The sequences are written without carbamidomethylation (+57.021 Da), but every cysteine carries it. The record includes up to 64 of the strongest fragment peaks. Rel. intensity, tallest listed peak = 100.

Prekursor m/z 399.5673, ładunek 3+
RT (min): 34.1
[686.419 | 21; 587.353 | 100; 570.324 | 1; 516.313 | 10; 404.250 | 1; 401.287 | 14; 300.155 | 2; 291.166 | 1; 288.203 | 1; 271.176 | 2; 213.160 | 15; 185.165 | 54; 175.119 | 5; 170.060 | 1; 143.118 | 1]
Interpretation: EKPDIPLIGSK
Confidence in the match: possible, 60%
Neutral mass: 1195.680 Da
Peak annotations: 291.166 [y_3]; 404.250 [y_4]

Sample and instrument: Enzymatic digestion was performed using trypsin. Fragmentation was carried out by HCD, with Orbitrap Exploris 480 as the instrument.